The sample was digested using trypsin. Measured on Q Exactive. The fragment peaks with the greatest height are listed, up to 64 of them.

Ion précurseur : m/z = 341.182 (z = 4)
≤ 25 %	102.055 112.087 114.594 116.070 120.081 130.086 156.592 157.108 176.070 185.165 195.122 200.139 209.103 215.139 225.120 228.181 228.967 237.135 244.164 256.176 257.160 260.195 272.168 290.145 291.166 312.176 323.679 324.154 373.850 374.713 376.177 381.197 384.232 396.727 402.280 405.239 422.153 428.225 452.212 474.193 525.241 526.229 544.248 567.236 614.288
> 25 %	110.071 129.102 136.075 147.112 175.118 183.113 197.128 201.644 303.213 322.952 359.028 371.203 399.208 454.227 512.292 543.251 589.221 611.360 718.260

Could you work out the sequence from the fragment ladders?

For precursor m/z 341.182 and charge 4+: neutral mass 1360.699 Da.

y ions in order from the C-terminus, measured from water plus a proton (19.018):
y1 175.118: +156.100 = R
y2 312.176: +137.058 = H
y3 399.208: +87.032 = S
y4 512.292: +113.084 = L/I
y5 611.360: +99.068 = V
What is left from the last y ion to MH+: 750.35 = a stretch that the mass alone does not identify

Take a proton (1.007) as the start and read the b series from the N-terminus:
b2 256.176: +255.169 = a gap consistent with R + V
b3 371.203: +115.027 = possibly D
b4 428.225: +57.022 = G
b5 543.251: +115.026 = D
b6 614.288: +71.037 = A

Across the two ladders, b 614.288 to the complement of y 611.360: 137.07 = H

So far the sequence reads <gap 255.169><gap 115.027>GDAHVLSHR, with masses in place of the unread parts. Any L could be I.

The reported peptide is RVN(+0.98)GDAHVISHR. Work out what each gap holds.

The gap of 255.169 is RV, calculated 255.170.
The gap of 115.027 is N(+0.98), calculated 115.027.
Whole peptide: calculated 1360.696 Da, measured 1360.699.

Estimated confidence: 95%
Fragment assignments: 110.071 imm(H) | 112.087 imm(R-NH3) | 120.081 b2-NH3(2+) | 156.592 y2(2+) | 157.108 y1-H2O | 175.118 y1 | 228.181 a2 | 256.176 b2 | 312.176 y2 | 371.203 b3 | 374.713 y6(2+) | 376.177 b7(2+) | 381.197 y3-H2O | 399.208 y3 | 428.225 b4 | 512.292 y4 | 525.241 b5-H2O | 526.229 b5-NH3 | 543.251 b5 | 611.360 y5 | 614.288 b6